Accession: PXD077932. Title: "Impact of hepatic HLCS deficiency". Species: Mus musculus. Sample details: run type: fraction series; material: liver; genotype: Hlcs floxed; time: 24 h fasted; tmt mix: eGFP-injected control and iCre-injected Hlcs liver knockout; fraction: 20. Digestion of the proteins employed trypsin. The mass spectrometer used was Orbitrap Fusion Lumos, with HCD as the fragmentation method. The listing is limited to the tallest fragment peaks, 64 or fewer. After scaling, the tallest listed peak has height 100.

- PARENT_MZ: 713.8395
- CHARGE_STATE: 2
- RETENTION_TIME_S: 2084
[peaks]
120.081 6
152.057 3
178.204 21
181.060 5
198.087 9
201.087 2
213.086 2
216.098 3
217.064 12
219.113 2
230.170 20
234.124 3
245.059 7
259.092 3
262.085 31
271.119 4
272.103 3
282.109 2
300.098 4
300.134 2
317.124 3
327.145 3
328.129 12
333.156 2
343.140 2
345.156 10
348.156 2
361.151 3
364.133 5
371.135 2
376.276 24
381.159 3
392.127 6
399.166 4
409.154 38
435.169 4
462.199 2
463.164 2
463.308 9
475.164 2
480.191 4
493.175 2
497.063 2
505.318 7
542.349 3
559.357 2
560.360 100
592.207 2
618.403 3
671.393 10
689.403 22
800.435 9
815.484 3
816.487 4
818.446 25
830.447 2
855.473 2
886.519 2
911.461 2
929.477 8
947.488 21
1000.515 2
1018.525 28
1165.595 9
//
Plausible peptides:
* M[Oxidation]NFAEEEPSK[TMT6plex] (prob. 0.99)
Chemical formula: C58[13C]4H96N13[15N]O22S | Theoretical neutral mass: 1425.6649 Da | Share of listed intensity explained: 76% | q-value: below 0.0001 | Measured neutral mass: 1425.664 Da
Identified fragments:
| m/z | ion |
|---|---|
| 376.276 | y1 |
| 463.308 | y2 |
| 560.360 | y3 |
| 689.403 | y4 |
| 818.446 | y5 |
| 947.488 | y6 |
| 1018.525 | y7 |
| 1165.595 | y8 |
| 262.085 | b2 |
| 409.154 | b3 |
| 480.191 | b4 |
| 542.349 | y3-H2O |
| 671.393 | y4-H2O |
| 800.435 | y5-H2O |
| 929.477 | y6-H2O |
| 1000.515 | y7-H2O |
| 198.087 | b2-CH4SO |
| 245.059 | b2-NH3 |
| 345.156 | b3-CH4SO |
| 392.127 | b3-NH3 |
| 463.164 | b4-NH3 |
| 592.207 | b5-NH3 |
| 381.159 | a3 |
| 201.087 | internal-AE |
| 219.113 | internal-FA |
| 259.092 | internal-EE |
| 333.156 | internal-NFA |
| 348.156 | internal-FAE |
| 462.199 | internal-NFAE |
| 120.081 | imm. F |
| 230.170 | whole tag |